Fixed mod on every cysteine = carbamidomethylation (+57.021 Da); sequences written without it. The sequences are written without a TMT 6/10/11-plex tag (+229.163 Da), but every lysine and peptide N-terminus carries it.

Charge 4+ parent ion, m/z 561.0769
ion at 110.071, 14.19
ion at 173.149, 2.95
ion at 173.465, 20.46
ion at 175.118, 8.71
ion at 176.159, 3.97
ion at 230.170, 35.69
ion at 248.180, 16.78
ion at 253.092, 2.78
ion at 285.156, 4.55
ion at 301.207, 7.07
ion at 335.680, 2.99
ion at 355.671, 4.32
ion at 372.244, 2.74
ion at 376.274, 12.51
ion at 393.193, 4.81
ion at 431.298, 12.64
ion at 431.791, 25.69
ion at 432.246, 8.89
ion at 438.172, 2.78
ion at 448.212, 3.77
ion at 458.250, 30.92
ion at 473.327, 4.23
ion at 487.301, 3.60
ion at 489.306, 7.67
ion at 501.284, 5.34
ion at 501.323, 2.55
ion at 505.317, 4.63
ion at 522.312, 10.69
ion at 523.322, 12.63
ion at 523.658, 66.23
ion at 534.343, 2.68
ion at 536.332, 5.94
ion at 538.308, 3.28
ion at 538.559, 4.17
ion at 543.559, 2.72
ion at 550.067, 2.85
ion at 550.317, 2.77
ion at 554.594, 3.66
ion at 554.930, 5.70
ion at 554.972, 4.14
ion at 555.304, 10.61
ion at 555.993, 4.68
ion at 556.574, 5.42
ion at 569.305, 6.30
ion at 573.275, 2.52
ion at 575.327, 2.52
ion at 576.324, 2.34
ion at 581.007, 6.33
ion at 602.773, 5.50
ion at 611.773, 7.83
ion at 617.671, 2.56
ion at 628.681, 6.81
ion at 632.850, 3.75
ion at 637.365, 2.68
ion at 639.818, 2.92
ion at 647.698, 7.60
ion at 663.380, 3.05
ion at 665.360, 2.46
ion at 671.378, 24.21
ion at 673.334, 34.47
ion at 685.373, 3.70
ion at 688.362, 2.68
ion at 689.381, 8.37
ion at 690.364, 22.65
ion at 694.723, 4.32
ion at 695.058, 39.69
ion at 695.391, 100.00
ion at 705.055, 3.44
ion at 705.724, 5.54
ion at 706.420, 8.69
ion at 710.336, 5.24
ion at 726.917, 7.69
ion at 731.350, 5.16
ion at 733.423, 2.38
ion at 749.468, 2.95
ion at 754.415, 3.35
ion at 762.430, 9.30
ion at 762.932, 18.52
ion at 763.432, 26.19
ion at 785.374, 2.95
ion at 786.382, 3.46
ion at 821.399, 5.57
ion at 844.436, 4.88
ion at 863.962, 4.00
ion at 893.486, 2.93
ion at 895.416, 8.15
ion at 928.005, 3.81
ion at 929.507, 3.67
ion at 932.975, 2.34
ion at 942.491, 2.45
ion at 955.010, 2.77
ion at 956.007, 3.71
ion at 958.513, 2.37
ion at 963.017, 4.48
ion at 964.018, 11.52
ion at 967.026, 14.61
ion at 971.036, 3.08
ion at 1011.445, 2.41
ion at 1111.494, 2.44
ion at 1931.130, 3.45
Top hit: AAEGDAYKDKEK (near certain, 99%)
Calculated monoisotopic mass: 2240.2824 Da
Error: -1.7 ppm
Backbone bonds with an ion: 9 of 11
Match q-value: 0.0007
Neutral mass: 2240.278 Da
Residues the ladder does not order: G4-D5, Y7-K8
What each peak is:
y1	376.274
y2	505.317
y3(2+)	431.791
y4(2+)	489.306
y6(2+)	749.468
y7(3+)	523.658
y9(3+)	581.007
y11(3+)	647.698
b1	301.207
b2	372.244
b3	501.284
b5	673.334
b8(2+)	632.850
b9(2+)	690.364
y2-H2O	487.301
precursor-H2O(4+)	556.574
intact tag	230.170

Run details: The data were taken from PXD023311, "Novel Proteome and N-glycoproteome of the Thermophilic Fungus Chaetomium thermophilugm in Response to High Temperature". The biological source of the sample is Thermochaetoides thermophila. The sample: strain: CGMCC 3.17990; material: mycelium; medium: CCM medium; time: 3 days growth; temperature: 30, 50 and 55 °C mixed in one TMT set; fraction: 11. Digestion enzyme: trypsin. The measurements used Q Exactive Plus as the mass spectrometer and HCD for fragmentation.